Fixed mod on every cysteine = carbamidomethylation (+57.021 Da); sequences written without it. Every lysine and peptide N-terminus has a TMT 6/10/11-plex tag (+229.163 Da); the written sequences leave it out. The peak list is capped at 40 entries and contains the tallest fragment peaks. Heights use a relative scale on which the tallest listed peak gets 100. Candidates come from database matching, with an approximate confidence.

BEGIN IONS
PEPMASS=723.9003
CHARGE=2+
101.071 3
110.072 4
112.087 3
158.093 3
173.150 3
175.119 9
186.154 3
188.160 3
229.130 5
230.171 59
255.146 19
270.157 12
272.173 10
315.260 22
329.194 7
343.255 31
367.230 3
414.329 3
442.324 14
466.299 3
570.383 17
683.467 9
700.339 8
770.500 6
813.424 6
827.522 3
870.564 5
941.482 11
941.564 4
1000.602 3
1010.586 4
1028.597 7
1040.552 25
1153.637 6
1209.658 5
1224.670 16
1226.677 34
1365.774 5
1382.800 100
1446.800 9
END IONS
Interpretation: IVQISGNSM(ox)PR (firm)
PTMs: oxidation on M9; Calculated monoisotopic mass: 1445.7863 Da; Mass error: -0.2 ppm; Matched intensity: 58%; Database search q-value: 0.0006; Taxon: Homo sapiens; Observed mass: 1445.786 Da; Residues whose order the peaks leave open: none
Assigned peaks:
101.071  imm Q
112.087  imm R-NH3
158.093  y1-NH3
175.119  y1
230.171  intact tag
255.146  y2-NH3
272.173  y2
315.260  a1
343.255  b1
414.329  a2
442.324  b2
570.383  b3
683.467  b4
700.339  y7-CH4SO
770.500  b5
813.424  y8-CH4SO
827.522  b6
941.482  y9-CH4SO
941.564  b7
1000.602  a8
1010.586  b8-H2O
1028.597  b8
1040.552  y10-CH4SO
1446.800  precursor

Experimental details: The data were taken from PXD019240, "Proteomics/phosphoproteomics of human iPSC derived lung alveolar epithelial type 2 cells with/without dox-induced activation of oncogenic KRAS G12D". The material is from Homo sapiens. The peptides result from digestion with trypsin. The experiment used Q Exactive HF-X as its mass spectrometer. Fragments with a clear isotope pattern were recalculated as singly charged ions.